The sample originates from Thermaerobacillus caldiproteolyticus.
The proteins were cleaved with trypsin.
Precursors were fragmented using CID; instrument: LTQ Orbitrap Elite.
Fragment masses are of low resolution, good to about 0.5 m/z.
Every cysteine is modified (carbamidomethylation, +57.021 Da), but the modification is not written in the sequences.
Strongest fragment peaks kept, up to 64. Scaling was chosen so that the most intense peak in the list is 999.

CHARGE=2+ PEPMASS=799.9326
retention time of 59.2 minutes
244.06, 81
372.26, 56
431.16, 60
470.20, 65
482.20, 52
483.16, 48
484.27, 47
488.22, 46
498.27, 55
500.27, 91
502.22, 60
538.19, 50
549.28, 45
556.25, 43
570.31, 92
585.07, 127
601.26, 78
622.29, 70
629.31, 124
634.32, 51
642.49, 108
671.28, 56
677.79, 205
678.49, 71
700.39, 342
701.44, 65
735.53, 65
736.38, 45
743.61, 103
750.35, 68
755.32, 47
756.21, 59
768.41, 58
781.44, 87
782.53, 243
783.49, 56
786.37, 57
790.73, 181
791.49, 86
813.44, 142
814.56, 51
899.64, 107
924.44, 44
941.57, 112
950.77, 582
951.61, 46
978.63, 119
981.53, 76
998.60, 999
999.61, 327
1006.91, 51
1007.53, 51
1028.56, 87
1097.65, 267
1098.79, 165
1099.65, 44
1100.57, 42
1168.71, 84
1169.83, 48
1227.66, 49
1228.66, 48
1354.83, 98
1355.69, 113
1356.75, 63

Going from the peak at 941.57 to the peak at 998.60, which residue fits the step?
Gap 57.03: glycine (G), residue mass 57.02.

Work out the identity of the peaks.
244.06 -> y2, 372.26 -> y3, 500.27 -> y4, 629.31 -> y5, 700.39 -> y6, 813.44 -> y7, 941.57 -> y8, 998.60 -> y9, 1097.65 -> y10, 549.28 -> y10²⁺, 1168.71 -> y11, 585.07 -> y11²⁺, 642.49 -> y12²⁺, 1354.83 -> y13, 677.79 -> y13²⁺, 743.61 -> y14²⁺, 431.16 -> b4, 502.22 -> b5, 601.26 -> b6, 786.37 -> b8, 899.64 -> b9, 1227.66 -> b12, 1355.69 -> b13, 924.44 -> y8-NH3, 981.53 -> y9-NH3, 768.41 -> b8-H2O, 790.73 -> parent-H2O²⁺, 701.44 -> y6 iso1, 814.56 -> y7 iso1, 999.61 -> y9 iso1, 1098.79 -> y10 iso1, 1169.83 -> y11 iso1, 1356.75 -> b13 iso1

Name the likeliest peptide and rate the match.
LMADAVGQIAEQKPK
Estimated confidence: confident